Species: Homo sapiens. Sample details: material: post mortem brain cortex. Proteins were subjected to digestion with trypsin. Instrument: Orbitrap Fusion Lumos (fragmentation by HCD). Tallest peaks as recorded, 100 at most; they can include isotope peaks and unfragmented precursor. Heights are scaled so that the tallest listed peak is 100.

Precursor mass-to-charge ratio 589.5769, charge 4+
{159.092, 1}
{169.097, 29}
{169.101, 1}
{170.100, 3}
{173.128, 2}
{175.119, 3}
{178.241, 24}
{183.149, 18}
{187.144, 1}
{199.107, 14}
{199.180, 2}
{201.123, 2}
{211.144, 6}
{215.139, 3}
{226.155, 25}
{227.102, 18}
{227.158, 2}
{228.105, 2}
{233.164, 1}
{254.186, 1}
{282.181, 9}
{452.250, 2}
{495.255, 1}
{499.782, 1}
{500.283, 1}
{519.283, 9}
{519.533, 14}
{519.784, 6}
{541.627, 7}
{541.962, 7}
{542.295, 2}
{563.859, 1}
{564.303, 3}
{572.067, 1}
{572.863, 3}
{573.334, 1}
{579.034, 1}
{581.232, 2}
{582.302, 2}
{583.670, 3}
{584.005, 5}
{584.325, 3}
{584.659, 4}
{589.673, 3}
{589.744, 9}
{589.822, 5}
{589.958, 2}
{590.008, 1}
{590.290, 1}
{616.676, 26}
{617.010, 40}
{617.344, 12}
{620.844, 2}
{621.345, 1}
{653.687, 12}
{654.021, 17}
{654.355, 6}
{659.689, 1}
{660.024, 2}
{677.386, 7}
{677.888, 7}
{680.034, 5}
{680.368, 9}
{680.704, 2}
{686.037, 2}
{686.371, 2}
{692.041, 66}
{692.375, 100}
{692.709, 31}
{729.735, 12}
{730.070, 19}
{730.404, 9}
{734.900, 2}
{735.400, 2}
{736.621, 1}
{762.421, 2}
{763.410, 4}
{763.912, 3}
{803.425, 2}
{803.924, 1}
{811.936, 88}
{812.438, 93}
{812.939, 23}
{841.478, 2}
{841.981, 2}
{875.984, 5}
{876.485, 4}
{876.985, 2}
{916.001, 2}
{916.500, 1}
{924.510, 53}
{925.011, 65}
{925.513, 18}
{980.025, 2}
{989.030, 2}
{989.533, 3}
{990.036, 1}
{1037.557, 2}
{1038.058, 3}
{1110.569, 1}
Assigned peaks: 175.12 y1 +R, 582.30 y4 +PFY, 499.78 y7++ +IFR, 564.30 y8++ +E, 620.84 y9++ +I, 677.39 y10++ +L, 734.90 y11++ +D, 763.41 y12++ +G, 811.94 y13++ +P, 541.63 y13+++, 875.98 y14++ +K, 584.33 y14+++, 924.51 y15++ +P, 616.68 y15+++, 989.03 y16++ +E, 659.69 y16+++, 1037.56 y17++ +P, 692.04 y17+++, 519.28 y17++++, 729.74 y18+++ +I, 169.10 b2 +AP, 282.18 b3 +I, 1110.57 y8-NH3, 803.43 y13-NH3++, 916.00 y15-NH3++, 980.03 y16-H2O++, 254.19 a3, 183.15 internal-PI-CO, 199.11 internal-PE-CO, 211.14 internal-PI, 226.16 internal-PK, 227.10 internal-PE, 452.25 internal-PEPK, 495.26 internal-PKPGD, 170.10 b2 isotope, 227.16 internal-PK isotope, 228.11 internal-PE isotope, 500.28 y7++ isotope, 519.53 y17++++ isotope, 519.78 y17++++ 2nd isotope, 541.96 y13+++ isotope, 542.30 y13+++ 2nd isotope, 584.66 y14+++ isotope, 617.01 y15+++ isotope, 617.34 y15+++ 2nd isotope, 621.35 y9++ isotope, 660.02 y16+++ isotope, 677.89 y10++ isotope, 692.38 y17+++ isotope, 692.71 y17+++ 2nd isotope, 730.07 y18+++ isotope, 730.40 y18+++ 2nd isotope, 735.40 y11++ isotope, 763.91 y12++ isotope, 803.92 y13-NH3++ isotope, 812.44 y13++ isotope, 812.94 y13++ 2nd isotope, 876.49 y14++ isotope, 876.99 y14++ 2nd isotope, 916.50 y15-NH3++ isotope, 925.01 y15++ isotope, 925.51 y15++ 2nd isotope, 989.53 y16++ isotope, 990.04 y16++ 2nd isotope, 1038.06 y17++ isotope
Ranked matches:
#1 APIPEPKPGDLIEIFRPFYR: 99%
PTMs: none
Formula: C113H171N27O28
Monoisotopic mass: 2354.2787 Da
Matched intensity: 87%
Bond coverage: 14 of 19
Source protein: Phospholipase A and acyltransferase 3 (PLAAT3, P53816)
Order taken from the database: A1-P2, I14-R16, P17-Y19